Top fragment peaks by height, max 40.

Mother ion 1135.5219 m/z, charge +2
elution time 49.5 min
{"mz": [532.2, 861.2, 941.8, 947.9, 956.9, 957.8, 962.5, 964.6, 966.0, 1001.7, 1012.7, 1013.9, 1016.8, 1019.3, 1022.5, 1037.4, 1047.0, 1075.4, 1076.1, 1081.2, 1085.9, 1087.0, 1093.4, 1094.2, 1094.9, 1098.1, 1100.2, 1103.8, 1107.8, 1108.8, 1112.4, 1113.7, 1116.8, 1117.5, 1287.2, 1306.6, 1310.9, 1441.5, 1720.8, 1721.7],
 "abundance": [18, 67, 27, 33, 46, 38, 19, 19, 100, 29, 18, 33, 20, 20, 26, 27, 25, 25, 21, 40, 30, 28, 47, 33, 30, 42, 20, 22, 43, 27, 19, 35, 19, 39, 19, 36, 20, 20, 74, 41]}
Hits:
1. EPLPLPSDDGATDQEATSSSPR, 60%
2. none of these, 40%
Peak assignments: [(532.2, "b5-H2O"), (861.2, "y17²⁺"), (962.5, "y9"), (964.6, "b9"), (966.0, "y19²⁺"), (1022.5, "y20²⁺"), (1306.6, "y13"), (1720.8, "y17"), (1721.7, "y17 iso1")]

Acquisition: Digestion protease: trypsin. Fragmented by CID. Fragment m/z values are accurate only to about 0.5.